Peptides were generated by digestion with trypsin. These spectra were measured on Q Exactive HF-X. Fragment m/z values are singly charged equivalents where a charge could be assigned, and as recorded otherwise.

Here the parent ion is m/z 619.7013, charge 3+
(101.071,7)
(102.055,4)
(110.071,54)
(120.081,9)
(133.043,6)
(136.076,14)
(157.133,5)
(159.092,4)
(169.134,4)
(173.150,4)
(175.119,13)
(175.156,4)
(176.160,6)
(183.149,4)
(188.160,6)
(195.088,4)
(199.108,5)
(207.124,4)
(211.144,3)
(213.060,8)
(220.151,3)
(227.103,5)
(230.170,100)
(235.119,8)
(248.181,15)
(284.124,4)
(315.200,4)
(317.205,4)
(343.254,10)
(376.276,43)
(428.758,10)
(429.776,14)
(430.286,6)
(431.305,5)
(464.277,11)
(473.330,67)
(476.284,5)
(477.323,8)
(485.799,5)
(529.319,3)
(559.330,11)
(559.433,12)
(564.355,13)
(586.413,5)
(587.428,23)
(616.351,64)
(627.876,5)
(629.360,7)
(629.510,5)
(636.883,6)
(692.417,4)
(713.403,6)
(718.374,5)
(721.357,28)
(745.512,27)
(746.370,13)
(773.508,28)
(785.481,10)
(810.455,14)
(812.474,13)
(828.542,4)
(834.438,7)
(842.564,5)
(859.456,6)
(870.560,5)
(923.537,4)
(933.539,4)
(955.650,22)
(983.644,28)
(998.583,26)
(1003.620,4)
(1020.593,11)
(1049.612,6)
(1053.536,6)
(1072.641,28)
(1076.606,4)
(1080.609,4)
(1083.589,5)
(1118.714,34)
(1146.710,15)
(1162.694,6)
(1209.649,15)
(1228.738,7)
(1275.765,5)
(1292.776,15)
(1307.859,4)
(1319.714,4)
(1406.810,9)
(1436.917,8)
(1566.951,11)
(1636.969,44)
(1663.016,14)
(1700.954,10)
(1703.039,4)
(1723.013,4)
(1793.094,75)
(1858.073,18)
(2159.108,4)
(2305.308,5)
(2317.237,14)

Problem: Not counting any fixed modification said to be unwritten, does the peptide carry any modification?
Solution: Yes, it has a TMT 6/10/11-plex tag on the N-terminus, a TMT 6/10/11-plex tag on K1, oxidation on M6 and a TMT 6/10/11-plex tag on K9.

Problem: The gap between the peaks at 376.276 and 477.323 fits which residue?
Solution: Taking the difference yields 101.047, in agreement with threonine (T), residue mass 101.048.

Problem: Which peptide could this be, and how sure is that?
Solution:
1. [TMT6plex]-K[TMT6plex]WPLYM[Oxidation]STK[TMT6plex]: firm

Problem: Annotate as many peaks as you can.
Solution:
- y(1), 376.276
- y(2), 477.323
- y(3), 564.355
- b(1), 587.428
- b(2), 773.508
- b(3), 870.560
- b(4), 983.644
- b(5), 1146.710
- y(5)-64, 810.455
- y(6)-64, 923.537
- y(7)-64, 1020.593
- a(1), 559.433
- a(2), 745.512
- a(3), 842.564
- a(4), 955.650
- a(5), 1118.714
- imm Y, 136.076
- imm W, 159.092
- cleaved tag, 230.170

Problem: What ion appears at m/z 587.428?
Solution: That's b(1) at m/z 587.428, in other words the first residue (K), charge 1+.